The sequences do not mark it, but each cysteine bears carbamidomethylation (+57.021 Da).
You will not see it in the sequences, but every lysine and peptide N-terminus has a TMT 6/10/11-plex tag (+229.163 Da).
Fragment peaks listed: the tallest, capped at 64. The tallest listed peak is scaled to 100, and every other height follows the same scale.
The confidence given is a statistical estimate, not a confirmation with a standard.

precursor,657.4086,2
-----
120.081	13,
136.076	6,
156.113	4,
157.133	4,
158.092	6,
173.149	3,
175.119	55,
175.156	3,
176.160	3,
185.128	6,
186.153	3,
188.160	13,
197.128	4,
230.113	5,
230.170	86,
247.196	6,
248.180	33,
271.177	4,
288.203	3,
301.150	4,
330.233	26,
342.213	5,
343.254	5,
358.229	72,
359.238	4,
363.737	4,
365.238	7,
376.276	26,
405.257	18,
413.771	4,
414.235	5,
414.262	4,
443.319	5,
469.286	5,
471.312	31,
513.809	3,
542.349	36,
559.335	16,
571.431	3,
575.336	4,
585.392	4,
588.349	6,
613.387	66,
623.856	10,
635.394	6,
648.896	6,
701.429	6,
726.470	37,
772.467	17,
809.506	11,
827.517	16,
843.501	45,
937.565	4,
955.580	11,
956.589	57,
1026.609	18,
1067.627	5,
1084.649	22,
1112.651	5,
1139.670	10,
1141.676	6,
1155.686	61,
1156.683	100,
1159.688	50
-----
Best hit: QLAALTQAIR
Match probability: 0.99
Modifications: only the fixed ones; Formula: C55[13C]4H105N16[15N]O16; Calculated monoisotopic mass: 1312.8030 Da; Share of listed intensity explained: 59%; Protein: Sickle tail protein homolog (KIAA1217, Q5T5P2); Residues: 1581-1590
Explained peaks: y1 +R at 175.119; y2 +I at 288.203; y3 +A at 359.238; y5 +TQ at 588.349; y6 +L at 701.429; y7 +A at 772.467; y8 +A at 843.501; y9 +L at 956.589; b1 +Q at 358.229; b2 +L at 471.312; b3 +A at 542.349; b4 +A at 613.387; b5 +L at 726.470; b6 +T at 827.517; b7 +Q at 955.580; b8 +A at 1026.609; y1-NH3 at 158.092; y2-NH3 at 271.177; y3-NH3 at 342.213; y4-H2O at 469.286; b6-H2O at 809.506; b7-H2O at 937.565; a1 at 330.233; a2 at 443.319; a4 at 585.392; precursor-NH3(2+) at 648.896; internal-LA-CO at 157.133; internal-LA at 185.128; internal-TQ at 230.113; internal-TQA at 301.150; internal-ALTQ at 414.235; intact tag at 230.170

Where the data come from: Sample organism: Homo sapiens. Experimental condition: material: lung tissue; clinical group: never-smoker lung adenocarcinoma without EGFR or ALK alteration; extract: tryptic peptides, high-pH reversed-phase fraction, global proteome; fraction: 18. The sample was digested using trypsin. These are HCD spectra acquired on Q Exactive.